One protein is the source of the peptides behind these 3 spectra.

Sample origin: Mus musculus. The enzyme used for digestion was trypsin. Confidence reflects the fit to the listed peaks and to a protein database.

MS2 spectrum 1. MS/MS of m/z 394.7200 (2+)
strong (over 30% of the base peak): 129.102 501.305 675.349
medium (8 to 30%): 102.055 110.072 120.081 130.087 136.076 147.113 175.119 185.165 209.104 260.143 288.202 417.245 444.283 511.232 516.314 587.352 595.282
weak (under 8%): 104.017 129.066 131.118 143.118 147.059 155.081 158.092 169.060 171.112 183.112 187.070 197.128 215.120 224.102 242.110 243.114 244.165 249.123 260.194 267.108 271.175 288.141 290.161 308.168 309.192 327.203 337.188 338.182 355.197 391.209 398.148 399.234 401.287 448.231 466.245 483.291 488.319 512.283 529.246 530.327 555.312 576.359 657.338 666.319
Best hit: IC[Propionamide]GPSLK - 90%
Peak assignments:
y1 +K	147.113
y2 +L	260.194
y4 +PS	444.283
y5 +G	501.305
y6 +C[Propionamide]	675.349
y6++	338.182
b2 +IC[Propionamide]	288.141
b5 +GPS	529.246
y1-H2O	129.102
y1-NH3	130.087
y5-H2O	483.291
y6-H2O	657.338
b5-H2O	511.232
a2	260.143
int(GPSL)	355.197

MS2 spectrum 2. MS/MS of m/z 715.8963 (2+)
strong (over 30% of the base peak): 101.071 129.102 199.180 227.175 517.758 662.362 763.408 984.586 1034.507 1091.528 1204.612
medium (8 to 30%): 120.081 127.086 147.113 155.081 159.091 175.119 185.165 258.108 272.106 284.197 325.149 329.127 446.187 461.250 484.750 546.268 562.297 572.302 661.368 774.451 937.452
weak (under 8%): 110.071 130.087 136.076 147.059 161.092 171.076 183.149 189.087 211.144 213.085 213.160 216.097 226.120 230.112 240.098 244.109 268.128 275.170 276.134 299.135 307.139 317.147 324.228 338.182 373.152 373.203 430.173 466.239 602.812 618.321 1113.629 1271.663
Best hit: LLLGPC[Propionamide]TPVQYR - 90%
Peak assignments:
y1 +R	175.119
y2 +Y	338.182
y3 +Q	466.239
y5 +PV	662.362
y6 +T	763.408
y7 +C[Propionamide]	937.452
y8 +P	1034.507
y8++	517.758
y9 +G	1091.528
y9++	546.268
y10 +L	1204.612
y10++	602.812
b2 +LL	227.175
y6-H2O++	373.203
a2	199.180
int(GP-CO)	127.086
int(GP)	155.081
int(PC[Propionamide])	272.106
int(LLG)	284.197
int(GPC[Propionamide])	329.127
int(PC[Propionamide]T)	373.152
int(GPC[Propionamide]T)	430.173
imm(Q)	101.071
imm(Y)	136.076

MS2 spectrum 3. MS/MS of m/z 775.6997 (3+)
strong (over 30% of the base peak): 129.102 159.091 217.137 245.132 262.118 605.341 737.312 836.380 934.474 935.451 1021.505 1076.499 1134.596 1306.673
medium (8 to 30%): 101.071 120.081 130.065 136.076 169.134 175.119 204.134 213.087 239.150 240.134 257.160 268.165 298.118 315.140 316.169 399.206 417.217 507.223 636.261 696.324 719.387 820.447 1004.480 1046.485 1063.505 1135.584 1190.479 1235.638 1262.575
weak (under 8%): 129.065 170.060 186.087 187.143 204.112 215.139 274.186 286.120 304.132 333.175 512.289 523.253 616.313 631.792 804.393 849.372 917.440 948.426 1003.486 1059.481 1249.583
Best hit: KQPDFSTSGQWQVVTEC[Propionamide]EGK - 90%
Peak assignments:
y2 +GK	204.134
y3 +E	333.175
y4 +C[Propionamide]	507.223
y5 +E	636.261
y6 +T	737.312
y7 +V	836.380
y8 +V	935.451
y9 +Q	1063.505
y10 +W	1249.583
b2 +KQ	257.160
b5 +PDF	616.313
b7 +ST	804.393
b10 +SGQ	1076.499
b11 +W	1262.575
b11++	631.792
y1-H2O	129.102
y8-H2O	917.440
y9-NH3	1046.485
y9-H2O++	523.253
b2-H2O	239.150
b2-NH3	240.134
b2-H2O++	120.081
b10-NH3	1059.481
int(GQ)	186.087
int(PD)	213.087
imm(Q)	101.071
imm(W)	159.091

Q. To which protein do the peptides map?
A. Flavin-containing monooxygenase 5 (Fmo5, P97872).

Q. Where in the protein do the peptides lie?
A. KQPDFSTSGQWQVVTECEGK (116-135), ICGPSLK (247-253), LLLGPCTPVQYR (463-474).

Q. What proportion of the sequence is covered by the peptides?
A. 7%, that is 39 of 533 residues.